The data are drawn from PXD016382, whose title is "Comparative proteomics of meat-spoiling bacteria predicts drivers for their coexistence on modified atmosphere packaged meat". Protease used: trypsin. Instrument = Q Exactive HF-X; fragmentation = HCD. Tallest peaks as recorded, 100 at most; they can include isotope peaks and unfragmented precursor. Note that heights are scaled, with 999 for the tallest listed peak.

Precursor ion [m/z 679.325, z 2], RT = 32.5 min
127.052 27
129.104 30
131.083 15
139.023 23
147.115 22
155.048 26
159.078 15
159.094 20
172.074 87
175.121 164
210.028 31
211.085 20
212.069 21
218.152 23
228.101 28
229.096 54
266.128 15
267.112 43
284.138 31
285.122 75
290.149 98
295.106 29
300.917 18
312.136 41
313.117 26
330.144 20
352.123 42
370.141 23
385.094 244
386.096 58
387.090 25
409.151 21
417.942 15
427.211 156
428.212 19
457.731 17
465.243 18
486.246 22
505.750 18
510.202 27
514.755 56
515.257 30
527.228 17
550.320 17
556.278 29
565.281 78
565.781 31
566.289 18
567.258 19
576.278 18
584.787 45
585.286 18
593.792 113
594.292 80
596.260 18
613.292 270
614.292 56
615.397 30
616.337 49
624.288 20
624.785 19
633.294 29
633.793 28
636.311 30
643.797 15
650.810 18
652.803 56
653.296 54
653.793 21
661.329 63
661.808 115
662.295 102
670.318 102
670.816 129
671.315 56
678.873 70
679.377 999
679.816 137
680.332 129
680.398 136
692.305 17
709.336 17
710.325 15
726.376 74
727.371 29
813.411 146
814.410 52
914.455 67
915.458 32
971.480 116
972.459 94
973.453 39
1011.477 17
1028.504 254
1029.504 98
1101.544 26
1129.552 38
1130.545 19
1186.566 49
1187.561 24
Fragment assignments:
y4 613.292
y9 1028.504
y1 175.121
y3 427.211
y6 813.411
prec-NH3^2+ 670.816
y8 971.480
y11^2+ 593.792
prec-H2O^2+ 670.318
y2 290.149
y9 M+1 1029.504
b2 172.074
y11^2+ M+1 594.292
y10^2+ 565.281
y5 726.376
y7 914.455
y9^2+ 514.755
prec-NH3^2+ M+1 671.315
y4 M+1 614.292
b3 229.096
y6 M+1 814.410
y11 1186.566
y11-H2O^2+ 584.787
b4-H2O 312.136
y10 1129.552
y7 M+1 915.458
y10^2+ M+1 565.781
y9^2+ M+1 515.257
y10-H2O^2+ 556.278
b4-NH3 313.117
b2-NH3 155.048
y11 M+1 1187.561
b5-NH3 370.141
y8^2+ 486.246
b3-NH3 212.069
b3-H2O 211.085
imm. W 159.094
b4 330.144
y3 M+1 428.212
y12^2+ 650.810
y11-H2O^2+ M+1 585.286
y9-H2O^2+ 505.750
y4-NH3 596.260
y7^2+ 457.731
y9-NH3 1011.477
b7-H2O 527.228
int(GT-CO) 131.083
int(GT) 159.078
Putative peptide: GNGTGGTSIWHDR
Probability: 99%
Formula: C56H84N20O20
Calculated mass: 1356.6171 Da
Explained intensity: 48%
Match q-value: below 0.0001